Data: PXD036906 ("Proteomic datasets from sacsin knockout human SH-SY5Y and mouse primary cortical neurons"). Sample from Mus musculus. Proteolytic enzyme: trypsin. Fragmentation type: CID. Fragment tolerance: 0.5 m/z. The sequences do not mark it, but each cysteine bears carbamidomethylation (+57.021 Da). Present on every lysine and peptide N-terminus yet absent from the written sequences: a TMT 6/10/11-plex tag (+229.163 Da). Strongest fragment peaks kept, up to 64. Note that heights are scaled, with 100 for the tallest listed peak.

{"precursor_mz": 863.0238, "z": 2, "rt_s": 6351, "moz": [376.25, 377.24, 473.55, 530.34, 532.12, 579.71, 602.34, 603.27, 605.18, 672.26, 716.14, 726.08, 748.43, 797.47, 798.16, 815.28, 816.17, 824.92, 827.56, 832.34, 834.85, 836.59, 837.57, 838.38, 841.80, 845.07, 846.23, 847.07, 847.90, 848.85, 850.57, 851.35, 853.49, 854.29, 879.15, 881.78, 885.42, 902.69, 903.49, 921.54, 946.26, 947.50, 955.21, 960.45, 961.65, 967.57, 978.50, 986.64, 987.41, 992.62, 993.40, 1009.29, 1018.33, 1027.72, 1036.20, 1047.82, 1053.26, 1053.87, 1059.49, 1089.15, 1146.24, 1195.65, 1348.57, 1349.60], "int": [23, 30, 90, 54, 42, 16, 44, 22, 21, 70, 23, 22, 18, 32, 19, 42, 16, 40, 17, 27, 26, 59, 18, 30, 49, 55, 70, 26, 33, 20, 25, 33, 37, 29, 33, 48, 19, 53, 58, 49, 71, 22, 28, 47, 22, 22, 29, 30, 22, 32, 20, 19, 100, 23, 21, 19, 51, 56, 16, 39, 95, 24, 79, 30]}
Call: FPELYPFLLK
Confidence: 90%
PTMs: only the fixed ones; Molecular formula: C82[13C]8H135N13[15N]2O18; Calculated monoisotopic mass: 1724.0319 Da; Intensity explained: 15%; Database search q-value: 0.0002; Order not fixed by the main ion series: P2-L4, P6-F7
Ions assigned: 376.25 y1, 377.24 b1, 602.34 y3, 716.14 b4, 846.23 y5, 847.07 y5 iso1, 879.15 b5, 1009.29 y6, 1348.57 y9